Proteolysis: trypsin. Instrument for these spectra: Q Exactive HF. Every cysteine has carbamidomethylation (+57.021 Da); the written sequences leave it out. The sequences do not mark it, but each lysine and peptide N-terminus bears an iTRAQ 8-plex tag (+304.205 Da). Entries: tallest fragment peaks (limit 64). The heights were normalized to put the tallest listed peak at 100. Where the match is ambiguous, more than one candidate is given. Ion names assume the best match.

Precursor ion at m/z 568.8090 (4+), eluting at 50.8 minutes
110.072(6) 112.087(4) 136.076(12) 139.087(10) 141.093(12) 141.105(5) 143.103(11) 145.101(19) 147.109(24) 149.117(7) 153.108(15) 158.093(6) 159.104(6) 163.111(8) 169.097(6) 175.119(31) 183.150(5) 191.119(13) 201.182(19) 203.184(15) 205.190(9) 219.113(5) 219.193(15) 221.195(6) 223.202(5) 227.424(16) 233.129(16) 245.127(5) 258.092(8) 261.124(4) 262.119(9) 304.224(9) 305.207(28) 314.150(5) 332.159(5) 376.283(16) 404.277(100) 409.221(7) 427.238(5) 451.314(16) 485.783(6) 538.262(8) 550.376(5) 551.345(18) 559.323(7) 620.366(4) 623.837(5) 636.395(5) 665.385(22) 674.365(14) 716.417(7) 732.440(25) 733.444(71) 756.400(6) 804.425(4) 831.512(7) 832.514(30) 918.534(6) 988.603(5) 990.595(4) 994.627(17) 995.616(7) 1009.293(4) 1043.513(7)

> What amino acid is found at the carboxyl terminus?
Arginine [R].

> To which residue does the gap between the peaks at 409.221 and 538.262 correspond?
Between the peaks lies a gap of 129.041, matching glutamate (E), for which the residue mass is 129.043.

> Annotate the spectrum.
175.119,y1
409.221,y3
538.262,y4
485.783,y5++
559.323,y6++
623.837,y7++
674.365,y8++
804.425,y10++
404.277,b1
551.345,b2
665.385,b3
158.093,y1-NH3
245.127,y2-NH3
261.124,y4-NH3++
376.283,a1
112.087,immonium R-NH3
136.076,immonium Y

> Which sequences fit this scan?
VFNPYTEFKEFSR
Chance of being right: 99%
Other possibilities: none

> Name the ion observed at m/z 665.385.
Ion b3 is the peak at m/z 665.385: the first 3 residues (VFN), charge 1+.

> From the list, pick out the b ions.
b1, b2 and b3.

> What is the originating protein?
EF-hand domain family member D2 (EFHD2, A0A452EMK0), residues 79 to 91.